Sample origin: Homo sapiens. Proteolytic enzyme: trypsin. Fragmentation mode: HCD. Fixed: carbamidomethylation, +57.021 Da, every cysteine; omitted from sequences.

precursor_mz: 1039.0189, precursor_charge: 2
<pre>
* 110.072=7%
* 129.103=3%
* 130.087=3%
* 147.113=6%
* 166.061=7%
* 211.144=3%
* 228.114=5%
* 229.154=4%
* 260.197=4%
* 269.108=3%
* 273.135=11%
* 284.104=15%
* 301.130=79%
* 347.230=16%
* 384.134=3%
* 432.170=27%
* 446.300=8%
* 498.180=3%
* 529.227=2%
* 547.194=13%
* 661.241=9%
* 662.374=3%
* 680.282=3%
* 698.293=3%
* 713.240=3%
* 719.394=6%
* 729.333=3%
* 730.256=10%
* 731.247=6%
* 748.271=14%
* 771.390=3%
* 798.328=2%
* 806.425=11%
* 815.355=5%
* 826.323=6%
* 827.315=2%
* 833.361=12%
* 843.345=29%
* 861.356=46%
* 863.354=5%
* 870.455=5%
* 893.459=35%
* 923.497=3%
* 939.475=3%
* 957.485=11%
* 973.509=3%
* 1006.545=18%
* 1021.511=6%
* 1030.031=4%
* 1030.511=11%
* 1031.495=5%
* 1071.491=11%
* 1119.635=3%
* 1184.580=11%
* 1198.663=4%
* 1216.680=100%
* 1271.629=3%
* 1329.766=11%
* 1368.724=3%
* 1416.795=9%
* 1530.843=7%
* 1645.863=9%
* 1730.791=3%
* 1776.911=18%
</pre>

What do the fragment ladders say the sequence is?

The neutral mass calculated from the precursor m/z 1039.0189 and charge 2+ is 2076.023 Da.

Here is the y series, read from the C-terminus and starting from water plus a proton (19.018):
y1 147.113: +128.095 = K
y2 260.197: +113.084 = L/I
y3 347.230: +87.033 = S
y4 446.300: +99.070 = V
y6 662.374: +216.074 = a gap that may be D + T, or E + S (this step gives no order)
y7 719.394: +57.020 = G
y8 806.425: +87.031 = S
y9 893.459: +87.034 = S
y10 1006.545: +113.086 = L/I
y11 1119.635: +113.090 = L/I
y12 1216.680: +97.045 = P
y13 1329.766: +113.086 = L/I
y14 1416.795: +87.029 = S
y15 1530.843: +114.048 = N
y16 1645.863: +115.020 = D
y17 1776.911: +131.048 = M
Subtracting the last y ion from MH+: 300.12 = a gap that may be H + Y, or N + W (this step gives no order)

b ladder, read from the N-terminal end, beginning with a proton (1.007):
b2 301.130: +300.123 = a gap that may be H + Y, or N + W (this step gives no order)
b3 432.170: +131.040 = M
b4 547.194: +115.024 = D
b5 661.241: +114.047 = N
b6 748.271: +87.030 = S
b7 861.356: +113.085 = L/I
b9 1071.491: +210.135 = a gap that may be L/I + P (this step gives no order)
b10 1184.580: +113.089 = L/I

Reading, N- to C-terminus: [300.123 Da]MDNSLPLLSSG[216.074 Da]VSLK (unresolved stretches are given as masses). Leu and Ile weigh the same, so both are written L.

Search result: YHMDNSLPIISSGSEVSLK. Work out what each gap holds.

300.123 = YH (calculated 300.122)
216.074 = SE (calculated 216.075)
The whole peptide comes to 2076.020 Da, against 2076.023 measured.

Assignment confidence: 99%
Annotated peaks: 110.072 [immonium H]; 129.103 [y1-H2O]; 130.087 [y1-NH3]; 147.113 [y1]; 211.144 [internal LP]; 260.197 [y2]; 269.108 [internal HM]; 273.135 [a2]; 301.130 [b2]; 347.230 [y3]; 384.134 [internal HMD]; 432.170 [b3]; 446.300 [y4]; 498.180 [internal HMDN]; 547.194 [b4]; 661.241 [b5]; 662.374 [y6]; 719.394 [y7]; 730.256 [b6-H2O]; 731.247 [b6-NH3]; 748.271 [b6]; 806.425 [y8]; 833.361 [a7]; 843.345 [b7-H2O]; 861.356 [b7]; 893.459 [y9]; 957.485 [y18 2+]; 1006.545 [y10]; 1030.511 [precursor-NH3 2+]; 1071.491 [b9]; 1119.635 [y11]; 1184.580 [b10]; 1198.663 [y12-H2O]; 1216.680 [y12]; 1329.766 [y13]; 1416.795 [y14]; 1530.843 [y15]; 1645.863 [y16]; 1776.911 [y17]